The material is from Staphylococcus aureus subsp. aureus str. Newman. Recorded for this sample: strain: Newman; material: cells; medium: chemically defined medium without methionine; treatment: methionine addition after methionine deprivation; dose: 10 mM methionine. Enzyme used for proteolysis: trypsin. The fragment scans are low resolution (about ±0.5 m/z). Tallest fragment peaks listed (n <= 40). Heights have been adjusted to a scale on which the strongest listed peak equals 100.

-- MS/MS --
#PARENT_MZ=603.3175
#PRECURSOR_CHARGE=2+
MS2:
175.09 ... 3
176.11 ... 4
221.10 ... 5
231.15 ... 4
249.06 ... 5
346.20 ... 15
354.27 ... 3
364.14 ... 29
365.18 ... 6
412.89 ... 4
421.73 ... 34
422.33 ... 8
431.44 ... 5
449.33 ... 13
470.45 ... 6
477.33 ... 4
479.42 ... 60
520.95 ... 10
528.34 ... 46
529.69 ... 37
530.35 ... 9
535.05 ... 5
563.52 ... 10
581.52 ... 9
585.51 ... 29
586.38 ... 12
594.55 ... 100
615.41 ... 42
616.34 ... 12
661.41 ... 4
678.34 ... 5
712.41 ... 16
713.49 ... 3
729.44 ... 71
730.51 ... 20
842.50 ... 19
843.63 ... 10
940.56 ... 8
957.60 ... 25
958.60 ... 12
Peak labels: 594.55 is prec-H2O^2, 729.44 is y(6), 479.42 is y(8)^2, 528.34 is y(4), 615.41 is y(5), 529.69 is y(9)^2, 421.73 is y(7)^2, 364.14 is b(3), 957.60 is y(8), 730.51 is y(6) 13C, 842.50 is y(7), 712.41 is y(6)-NH3, 346.20 is b(3)-H2O, 449.33 is a(4), 616.34 is y(5) 13C, 958.60 is y(8) 13C, 843.63 is y(7) 13C, 520.95 is y(9)-H2O^2, 940.56 is y(8)-NH3, 470.45 is y(8)-H2O^2, 249.06 is b(2), 431.44 is y(3), 221.10 is a(2), 678.34 is b(6), 231.15 is b(2)-H2O, 477.33 is b(4), 661.41 is b(6)-NH3, 412.89 is y(7)-H2O^2, 713.49 is y(6)-NH3 13C, 175.09 is y(1)
Likeliest peptide: FTDLNSPQKR [0.99]
Molecular formula: C52H84N16O17
Monoisotopic mass: 1204.6200 Da
Intensity explained: 87%
Backbone bonds with an ion: 8 of 9
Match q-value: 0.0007
From protein: Small ribosomal subunit protein uS12 (rpsL, A6QEJ7)
Protein positions: 35-44
Protein's organism: Staphylococcus aureus